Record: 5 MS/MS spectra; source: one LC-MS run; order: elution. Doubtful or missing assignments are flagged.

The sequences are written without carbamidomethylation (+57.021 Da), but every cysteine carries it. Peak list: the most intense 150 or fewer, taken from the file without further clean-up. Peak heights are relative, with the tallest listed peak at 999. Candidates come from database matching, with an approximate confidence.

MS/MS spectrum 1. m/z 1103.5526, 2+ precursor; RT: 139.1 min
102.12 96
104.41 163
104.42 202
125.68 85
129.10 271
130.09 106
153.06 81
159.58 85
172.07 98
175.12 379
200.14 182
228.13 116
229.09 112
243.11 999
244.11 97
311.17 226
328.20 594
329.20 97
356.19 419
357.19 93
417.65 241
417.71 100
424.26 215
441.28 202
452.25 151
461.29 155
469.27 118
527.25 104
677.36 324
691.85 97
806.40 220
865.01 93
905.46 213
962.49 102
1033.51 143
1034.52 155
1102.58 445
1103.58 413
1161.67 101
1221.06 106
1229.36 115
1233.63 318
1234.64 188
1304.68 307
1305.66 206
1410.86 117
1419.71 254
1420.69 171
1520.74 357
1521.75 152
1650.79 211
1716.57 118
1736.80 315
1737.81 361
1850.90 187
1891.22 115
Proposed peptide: AGNILSETDASLQVESETGKR selected as M+1 (confident, 99%)
Chemical formula: C90H153N27O37
Matched intensity: 58%
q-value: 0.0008
Neutral mass: 2205.091 Da (M+1 peak)
Residues the ladder does not order: A1-N3, S6-E7, S11-L12, S16-E17, T18-K20
Assignments:
175.12  y1
461.29  y4
677.36  y6
806.40  y7
905.46  y8
1033.51  y9
1233.63  y11
1304.68  y12
1419.71  y13
1520.74  y14
1736.80  y16
243.11  b3
356.19  b4
469.27  b5
452.25  b5-NH3
328.20  a4
441.28  a5
172.07  internal GN
200.14  internal NI-CO
228.13  internal NI
244.11  b3+i
329.20  a4+i
1234.64  y11+i
1521.75  y14+i
1737.81  y16+i

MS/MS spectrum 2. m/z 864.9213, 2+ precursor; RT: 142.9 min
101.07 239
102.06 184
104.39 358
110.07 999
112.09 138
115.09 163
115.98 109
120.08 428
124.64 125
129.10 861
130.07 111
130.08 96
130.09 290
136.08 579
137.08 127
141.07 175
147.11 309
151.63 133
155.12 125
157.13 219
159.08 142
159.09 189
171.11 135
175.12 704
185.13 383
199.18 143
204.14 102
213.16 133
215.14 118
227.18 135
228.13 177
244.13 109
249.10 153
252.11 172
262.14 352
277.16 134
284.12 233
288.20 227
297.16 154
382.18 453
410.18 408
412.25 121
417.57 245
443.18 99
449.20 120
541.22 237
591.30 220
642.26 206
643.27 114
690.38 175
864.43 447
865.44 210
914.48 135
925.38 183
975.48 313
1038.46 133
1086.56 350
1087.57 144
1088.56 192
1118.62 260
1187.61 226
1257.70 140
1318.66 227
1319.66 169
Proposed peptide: SANHMTPGEIVSELDK selected as M+1 (confident, 99%)
Chemical formula: C72H118N20O27S
Matched intensity: 45%
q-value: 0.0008
Neutral mass: 1727.828 Da (M+1 peak)
Residues the ladder does not order: S1-A2, N3-H4, P7-E9, S12-L14
Assignments:
147.11  y1
262.14  y2
591.30  y5
1086.56  y10
1187.61  y11
1318.66  y12
159.08  b2
410.18  b4
541.22  b5
642.26  b6
925.38  b9
1038.46  b10
129.10  y1-H2O
130.09  y1-NH3
244.13  y2-H2O
914.48  y8-H2O
141.07  b2-H2O
382.18  a4
284.12  internal PGE
102.06  immonium E
110.07  immonium H
643.27  b6+i
1087.57  y10+i
1319.66  y12+i

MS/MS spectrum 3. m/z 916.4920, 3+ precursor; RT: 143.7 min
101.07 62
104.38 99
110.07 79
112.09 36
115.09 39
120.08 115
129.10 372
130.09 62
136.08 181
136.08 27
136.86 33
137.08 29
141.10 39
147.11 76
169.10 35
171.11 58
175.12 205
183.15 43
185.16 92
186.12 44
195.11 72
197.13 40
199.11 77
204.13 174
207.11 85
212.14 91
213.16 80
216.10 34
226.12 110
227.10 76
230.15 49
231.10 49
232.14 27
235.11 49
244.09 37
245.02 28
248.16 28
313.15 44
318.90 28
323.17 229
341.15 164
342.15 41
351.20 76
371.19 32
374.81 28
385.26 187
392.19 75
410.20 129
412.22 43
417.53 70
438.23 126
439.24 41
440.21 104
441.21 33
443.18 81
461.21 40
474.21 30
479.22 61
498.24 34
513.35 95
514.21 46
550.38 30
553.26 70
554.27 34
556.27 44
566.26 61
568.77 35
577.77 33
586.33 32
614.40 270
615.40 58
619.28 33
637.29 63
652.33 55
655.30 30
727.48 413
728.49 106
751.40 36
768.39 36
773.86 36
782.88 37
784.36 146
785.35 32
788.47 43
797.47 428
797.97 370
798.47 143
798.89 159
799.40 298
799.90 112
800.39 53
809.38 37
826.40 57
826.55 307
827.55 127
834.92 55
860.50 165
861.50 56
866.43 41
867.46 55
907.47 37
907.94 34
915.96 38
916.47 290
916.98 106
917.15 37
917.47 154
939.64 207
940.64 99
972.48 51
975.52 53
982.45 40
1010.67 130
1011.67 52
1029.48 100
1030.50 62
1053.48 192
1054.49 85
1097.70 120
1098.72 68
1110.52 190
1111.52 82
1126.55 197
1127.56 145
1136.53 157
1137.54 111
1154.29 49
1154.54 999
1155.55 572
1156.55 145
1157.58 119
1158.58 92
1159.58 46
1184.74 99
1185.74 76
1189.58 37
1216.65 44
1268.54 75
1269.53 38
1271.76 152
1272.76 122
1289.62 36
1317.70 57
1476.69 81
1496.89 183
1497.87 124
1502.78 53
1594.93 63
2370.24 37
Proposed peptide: ETTEANRPT[Dehydrated]ATPPQSSSALVITKPLR (doubtful, 35%); else ETTE[Dehydrated]ANRPTATPPQSSSALVITKPLR (doubtful, 20%); else ETT[Dehydrated]EANRPTATPPQSSSALVITKPLR (doubtful, 15%); else ETTEANRPTAT[Dehydrated]PPQSSSALVITKPLR (doubtful, 10%)
Localization is not certain.
Neutral mass: 2746.454 Da
Assignments for the first candidate:
175.12  y1
385.26  y3
513.35  y4
614.40  y5
727.48  y6
826.55  y7
939.64  y8
1010.67  y9
1097.70  y10
1184.74  y11
1271.76  y12
1496.89  y14
797.47  y15²⁺
231.10  b2
982.45  b9
1053.48  b10
1154.54  b11
577.77  b11²⁺
1476.69  b14
788.47  y15-H2O²⁺
443.18  b4-H2O
514.21  b5-H2O
784.36  b7-H2O
1136.53  b11-H2O
568.77  b11-H2O²⁺
773.86  b15-NH3²⁺
1126.55  a11
171.11  internal TP-CO
185.16  internal LV-CO
195.11  internal PP
199.11  internal TP
212.14  internal TK-H2O
213.16  internal LV
216.10  internal QS
226.12  internal PQ
230.15  internal TK
313.15  internal PQS
323.17  internal PPQ
410.20  internal PPQS
101.07  immonium Q
112.09  immonium R-NH3
728.49  y6+i
797.97  y15²⁺+i
798.47  y15²⁺+2i
827.55  y7+i
940.64  y8+i
1011.67  y9+i
1054.49  b10+i
1098.72  y10+i
1127.56  a11+i
1137.54  b11-H2O+i
1155.55  b11+i
1156.55  b11+2i
1185.74  y11+i
1272.76  y12+i

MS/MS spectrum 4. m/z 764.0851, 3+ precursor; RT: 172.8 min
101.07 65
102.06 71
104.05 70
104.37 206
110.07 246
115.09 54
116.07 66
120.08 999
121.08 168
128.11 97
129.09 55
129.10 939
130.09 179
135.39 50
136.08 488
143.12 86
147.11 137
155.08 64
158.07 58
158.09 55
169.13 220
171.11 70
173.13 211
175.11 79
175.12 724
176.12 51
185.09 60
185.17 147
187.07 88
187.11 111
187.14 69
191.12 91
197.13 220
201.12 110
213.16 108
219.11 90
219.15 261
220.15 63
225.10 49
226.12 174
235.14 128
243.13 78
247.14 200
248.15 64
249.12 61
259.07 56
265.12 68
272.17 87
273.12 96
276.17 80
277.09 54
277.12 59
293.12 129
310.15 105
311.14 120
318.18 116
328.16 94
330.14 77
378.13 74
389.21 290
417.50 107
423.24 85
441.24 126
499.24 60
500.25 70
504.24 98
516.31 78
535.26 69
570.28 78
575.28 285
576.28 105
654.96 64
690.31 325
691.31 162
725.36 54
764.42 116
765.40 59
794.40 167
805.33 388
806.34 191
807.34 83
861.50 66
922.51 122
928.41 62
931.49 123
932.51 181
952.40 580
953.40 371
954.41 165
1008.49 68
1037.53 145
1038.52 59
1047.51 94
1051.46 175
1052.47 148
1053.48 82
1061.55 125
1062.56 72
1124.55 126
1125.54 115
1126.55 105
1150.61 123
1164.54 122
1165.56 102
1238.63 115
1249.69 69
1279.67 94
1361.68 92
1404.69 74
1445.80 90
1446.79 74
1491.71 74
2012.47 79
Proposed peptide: [Formyl]-GNKIEFKPVVIDKYDEIVR (fairly confident, 85%)
Chemical formula: C105H168N26O31
Matched intensity: 25%
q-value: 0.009
Neutral mass: 2289.233 Da
Residues the ladder does not order: G1-K3, F6-K7, P8-V9, Y14-D15, E16-V18
Assignments:
175.12  y1
516.31  y4
794.40  y6
922.51  y7
1037.53  y8
1150.61  y9
1249.69  y10
1445.80  y12
328.16  b3
441.24  b4
570.28  b5
423.24  b7²⁺
158.09  y1-NH3
310.15  b3-H2O
311.14  b3-NH3
102.06  immonium E
120.08  immonium F
136.08  immonium Y
121.08  immonium F+i
176.12  y1+i

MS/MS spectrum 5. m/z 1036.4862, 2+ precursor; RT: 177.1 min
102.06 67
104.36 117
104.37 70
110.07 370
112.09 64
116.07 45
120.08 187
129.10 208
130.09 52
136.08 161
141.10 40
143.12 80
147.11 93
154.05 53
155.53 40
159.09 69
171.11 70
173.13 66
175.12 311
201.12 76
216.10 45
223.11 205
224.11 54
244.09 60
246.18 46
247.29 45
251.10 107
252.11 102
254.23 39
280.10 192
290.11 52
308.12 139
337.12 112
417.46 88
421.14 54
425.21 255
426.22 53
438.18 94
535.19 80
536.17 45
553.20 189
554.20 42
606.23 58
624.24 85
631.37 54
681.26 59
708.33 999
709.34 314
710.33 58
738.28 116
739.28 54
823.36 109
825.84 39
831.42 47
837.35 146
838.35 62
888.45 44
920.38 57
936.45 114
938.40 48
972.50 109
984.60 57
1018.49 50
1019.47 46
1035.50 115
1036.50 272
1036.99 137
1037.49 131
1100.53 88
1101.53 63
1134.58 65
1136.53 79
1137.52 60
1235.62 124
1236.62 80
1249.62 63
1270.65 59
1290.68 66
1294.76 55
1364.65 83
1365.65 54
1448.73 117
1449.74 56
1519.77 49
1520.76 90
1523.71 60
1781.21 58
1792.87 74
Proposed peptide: [Formyl]-NHGTDAGGVTVVIDPADYSR (fairly confident, 85%)
Chemical formula: C87H134N26O33
Matched intensity: 62%
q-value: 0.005
Neutral mass: 2070.958 Da
Residues the ladder does not order: N1-H2, P15-D17, Y18-S19
Assignments:
175.12  y1
425.21  y3
708.33  y6
823.36  y7
936.45  y8
1134.58  y10
1235.62  y11
1448.73  y14
1519.77  y15
1792.87  y18
280.10  b2
337.12  b3
438.18  b4
553.20  b5
624.24  b6
681.26  b7
738.28  b8
837.35  b9
938.40  b10
1136.53  b12
1249.62  b13
1364.65  b14
1018.49  y9-NH3
421.14  b4-NH3
535.19  b5-H2O
536.17  b5-NH3
606.23  b6-H2O
920.38  b10-H2O
1019.47  b11-H2O
173.13  internal VT-CO
201.12  internal VT
223.11  internal YS-CO
244.09  internal DAG
251.10  internal YS
110.07  immonium H
112.09  immonium R-NH3
136.08  immonium Y
426.22  y3+i
554.20  b5+i
709.34  y6+i
739.28  b8+i
838.35  b9+i
1236.62  y11+i
1365.65  b14+i
1449.74  y14+i

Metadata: The biological material was derived from Bordetella bronchiseptica. Conditions of this sample: material: cells; medium: Stainer-Scholte medium. The protease here was trypsin. Measurements were performed with Q Exactive as the instrument.